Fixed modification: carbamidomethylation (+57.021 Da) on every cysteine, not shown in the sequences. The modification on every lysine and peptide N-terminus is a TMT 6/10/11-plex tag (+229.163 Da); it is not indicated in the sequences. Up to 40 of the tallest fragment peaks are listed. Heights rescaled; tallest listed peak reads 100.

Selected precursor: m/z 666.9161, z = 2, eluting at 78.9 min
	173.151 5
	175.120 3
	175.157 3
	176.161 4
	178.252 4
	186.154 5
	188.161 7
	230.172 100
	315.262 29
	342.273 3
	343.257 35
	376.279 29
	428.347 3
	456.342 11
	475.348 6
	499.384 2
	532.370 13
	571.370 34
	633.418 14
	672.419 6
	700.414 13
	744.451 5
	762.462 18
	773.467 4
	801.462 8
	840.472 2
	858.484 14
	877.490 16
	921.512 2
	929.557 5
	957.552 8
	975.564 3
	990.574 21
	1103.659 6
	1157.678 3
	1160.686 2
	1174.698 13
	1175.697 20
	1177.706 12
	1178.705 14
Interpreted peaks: {"230.172": "tag ion", "343.257": "b1", "571.370": "b3", "315.262": "a1", "376.279": "y1", "990.574": "y7", "762.462": "y5", "877.490": "y6", "858.484": "b6", "633.418": "y4", "700.414": "b4", "532.370": "y3", "456.342": "b2", "801.462": "b5", "957.552": "b7", "475.348": "y2", "672.419": "a4", "929.557": "a7", "744.451": "y5-H2O", "773.467": "a5", "428.347": "a2", "840.472": "b6-H2O"}
Possible sequences: {"IIDETGVK": "high"}
PTMs: only the fixed ones; Formula: C54[13C]8H107N11[15N]2O18; Theoretical neutral mass: 1331.8066 Da; Precursor mass error: +8.3 ppm; Cleavages seen: 7 of 7; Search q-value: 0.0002; Protein match: Polyribonucleotide nucleotidyltransferase (pnp, B8FR00); Location: 584-591; Organism: Desulfitobacterium hafniense; Precursor neutral mass: 1331.818 Da

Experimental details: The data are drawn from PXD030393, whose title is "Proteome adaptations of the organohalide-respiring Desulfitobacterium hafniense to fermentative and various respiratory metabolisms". Organism(s): Desulfitobacterium hafniense DCB-2. Proteolysis: trypsin. Instrument = Orbitrap Fusion Lumos; fragmentation = HCD.